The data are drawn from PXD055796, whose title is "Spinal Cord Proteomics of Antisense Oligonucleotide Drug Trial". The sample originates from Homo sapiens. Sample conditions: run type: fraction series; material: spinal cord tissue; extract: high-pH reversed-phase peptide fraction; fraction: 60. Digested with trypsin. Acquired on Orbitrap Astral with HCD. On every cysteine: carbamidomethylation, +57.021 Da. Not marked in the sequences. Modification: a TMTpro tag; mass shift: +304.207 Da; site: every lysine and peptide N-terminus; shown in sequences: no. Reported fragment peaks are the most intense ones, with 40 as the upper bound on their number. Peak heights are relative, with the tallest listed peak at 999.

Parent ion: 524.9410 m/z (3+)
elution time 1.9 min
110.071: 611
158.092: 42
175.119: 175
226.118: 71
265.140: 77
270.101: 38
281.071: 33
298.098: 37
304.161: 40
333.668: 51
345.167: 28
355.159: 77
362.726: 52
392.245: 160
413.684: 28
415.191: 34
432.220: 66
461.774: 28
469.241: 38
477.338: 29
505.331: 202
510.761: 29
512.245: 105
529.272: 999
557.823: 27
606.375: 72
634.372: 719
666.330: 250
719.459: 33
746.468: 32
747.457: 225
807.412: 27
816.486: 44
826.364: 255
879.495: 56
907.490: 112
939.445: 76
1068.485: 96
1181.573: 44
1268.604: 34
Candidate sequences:
#1 SLEICHPQER - 99%
Molecular formula: C60[13C]7H110N18[15N]2O21S; Calculated monoisotopic mass: 1571.8051 Da; Mass error: -2.5 ppm; Share of listed intensity explained: 93%; Backbone bonds with an ion: 9 of 9; Source protein: Acyl-coenzyme A thioesterase 9, mitochondrial (ACOT9, Q9Y305); Protein positions: 295-304
Fragment matches: 175.119 = y1+, 304.161 = y2+, 432.220 = y3+, 529.272 = y4+, 265.140 = y4++, 666.330 = y5+, 333.668 = y5++, 826.364 = y6+, 413.684 = y6++, 939.445 = y7+, 1068.485 = y8+, 1181.573 = y9+, 392.245 = b1+, 505.331 = b2+, 634.372 = b3+, 747.457 = b4+, 907.490 = b5+, 158.092 = y1-NH3+, 415.191 = y3-NH3+, 512.245 = y4-NH3+, 477.338 = a2+, 606.375 = a3+, 719.459 = a4+, 879.495 = a5+, 226.118 = PQ internal, 270.101 = CH-CO internal, 298.098 = CH internal, 355.159 = PQE internal, 110.071 = immonium H